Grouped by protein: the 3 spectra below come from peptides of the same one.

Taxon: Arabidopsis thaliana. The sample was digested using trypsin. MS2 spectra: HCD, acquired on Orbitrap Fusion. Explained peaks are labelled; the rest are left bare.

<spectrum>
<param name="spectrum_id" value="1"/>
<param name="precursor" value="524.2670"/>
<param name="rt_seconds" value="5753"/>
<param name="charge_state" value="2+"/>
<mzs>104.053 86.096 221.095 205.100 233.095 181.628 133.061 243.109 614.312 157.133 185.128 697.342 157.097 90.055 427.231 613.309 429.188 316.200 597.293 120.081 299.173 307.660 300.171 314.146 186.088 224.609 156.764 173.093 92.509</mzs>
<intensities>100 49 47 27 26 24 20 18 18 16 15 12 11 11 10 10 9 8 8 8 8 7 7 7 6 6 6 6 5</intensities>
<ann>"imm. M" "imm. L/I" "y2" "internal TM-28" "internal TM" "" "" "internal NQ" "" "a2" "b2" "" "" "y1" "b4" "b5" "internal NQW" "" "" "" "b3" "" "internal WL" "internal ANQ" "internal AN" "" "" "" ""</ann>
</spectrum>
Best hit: LANQWLTMA (secure)

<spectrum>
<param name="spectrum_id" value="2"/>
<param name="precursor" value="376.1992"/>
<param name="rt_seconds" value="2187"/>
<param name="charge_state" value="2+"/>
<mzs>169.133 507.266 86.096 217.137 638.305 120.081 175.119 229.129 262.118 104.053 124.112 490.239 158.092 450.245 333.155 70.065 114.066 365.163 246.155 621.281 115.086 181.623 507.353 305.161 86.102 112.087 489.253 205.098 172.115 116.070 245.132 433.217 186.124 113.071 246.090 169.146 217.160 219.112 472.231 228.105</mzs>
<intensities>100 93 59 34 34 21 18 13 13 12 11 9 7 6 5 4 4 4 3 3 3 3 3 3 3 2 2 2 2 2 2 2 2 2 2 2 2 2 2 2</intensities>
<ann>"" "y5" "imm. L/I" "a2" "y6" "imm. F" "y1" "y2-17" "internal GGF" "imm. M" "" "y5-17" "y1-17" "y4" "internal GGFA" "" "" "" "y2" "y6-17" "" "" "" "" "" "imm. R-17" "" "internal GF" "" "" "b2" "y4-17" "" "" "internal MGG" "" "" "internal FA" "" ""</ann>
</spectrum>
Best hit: LMGGFAR (secure)

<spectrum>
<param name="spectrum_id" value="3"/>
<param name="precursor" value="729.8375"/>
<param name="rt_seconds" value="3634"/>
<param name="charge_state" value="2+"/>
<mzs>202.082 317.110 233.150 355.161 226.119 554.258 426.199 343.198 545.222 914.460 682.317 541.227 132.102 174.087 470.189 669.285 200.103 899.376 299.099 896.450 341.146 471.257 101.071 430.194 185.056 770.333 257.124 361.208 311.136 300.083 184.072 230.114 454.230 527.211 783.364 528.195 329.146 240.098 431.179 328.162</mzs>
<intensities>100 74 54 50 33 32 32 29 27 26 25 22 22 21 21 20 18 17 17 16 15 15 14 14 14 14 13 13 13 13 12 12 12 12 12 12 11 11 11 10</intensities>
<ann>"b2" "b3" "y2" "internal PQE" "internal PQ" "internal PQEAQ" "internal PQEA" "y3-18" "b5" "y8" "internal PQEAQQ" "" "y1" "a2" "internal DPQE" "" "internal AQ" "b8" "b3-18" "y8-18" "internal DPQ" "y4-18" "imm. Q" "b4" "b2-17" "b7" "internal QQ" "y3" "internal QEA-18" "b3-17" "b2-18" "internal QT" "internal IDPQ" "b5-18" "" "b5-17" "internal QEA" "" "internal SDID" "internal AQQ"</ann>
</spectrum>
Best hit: NSDIDPQEAQQTL (secure)

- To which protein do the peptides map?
  ATP synthase epsilon chain, chloroplastic (atpE, P09468).

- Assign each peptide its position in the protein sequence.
  LANQWLTMA (53-61), LMGGFAR (62-68), NSDIDPQEAQQTL (84-96).

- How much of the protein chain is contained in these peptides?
  The protein has 132 residues and they cover 29 of them (22%).